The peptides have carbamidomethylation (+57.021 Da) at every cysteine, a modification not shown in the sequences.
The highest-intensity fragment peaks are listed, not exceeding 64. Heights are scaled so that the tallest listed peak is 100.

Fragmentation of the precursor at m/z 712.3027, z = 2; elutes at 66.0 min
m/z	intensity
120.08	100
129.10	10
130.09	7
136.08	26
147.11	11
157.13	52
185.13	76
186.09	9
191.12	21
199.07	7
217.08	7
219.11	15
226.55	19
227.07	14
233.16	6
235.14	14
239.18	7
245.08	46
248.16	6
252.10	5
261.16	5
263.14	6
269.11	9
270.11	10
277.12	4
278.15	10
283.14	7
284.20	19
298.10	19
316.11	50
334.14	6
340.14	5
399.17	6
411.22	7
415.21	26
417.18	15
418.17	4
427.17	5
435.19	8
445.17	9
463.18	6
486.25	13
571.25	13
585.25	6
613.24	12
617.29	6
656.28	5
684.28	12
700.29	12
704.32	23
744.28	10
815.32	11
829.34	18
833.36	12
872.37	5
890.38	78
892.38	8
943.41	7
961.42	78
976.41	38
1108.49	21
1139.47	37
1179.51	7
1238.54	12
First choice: EDAFAGESMAHMK
Estimated confidence: 0.99
PTMs: none | Chemical formula: C59H90N16O21S2 | Matched intensity: 55% | Bond coverage: 11 of 12 | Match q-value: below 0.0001 | Source protein: Rubrerythrin (Ferpe_0520, H9UAW5) | Observed mass: 1422.591 Da | Residues whose order the peaks leave open: E1-D2
Assigned peaks: [(120.08, "imm. F"), (129.10, "y1-H2O"), (130.09, "y1-NH3"), (147.11, "y1"), (191.12, "internal AF-CO"), (217.08, "a2"), (219.11, "internal AF"), (227.07, "b2-H2O"), (245.08, "b2"), (269.11, "internal HM"), (278.15, "y2"), (298.10, "b3-H2O"), (316.11, "b3"), (334.14, "internal DAF"), (340.14, "internal MAH"), (415.21, "y3"), (427.17, "internal SMAH"), (435.19, "a4"), (445.17, "b4-H2O"), (463.18, "b4"), (486.25, "y4"), (617.29, "y5"), (704.32, "y6"), (833.36, "y7"), (872.37, "y8-H2O"), (890.38, "y8"), (943.41, "y9-H2O"), (961.42, "y9"), (1108.49, "y10")]

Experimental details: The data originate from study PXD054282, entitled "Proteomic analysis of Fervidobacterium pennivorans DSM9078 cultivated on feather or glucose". The sample comes from Fervidobacterium pennivorans DSM 9078. The sample: strain: DSM 9078; genome: CP003260. Proteins were cut into peptides with trypsin. Instrument of acquisition: Orbitrap Exploris 480.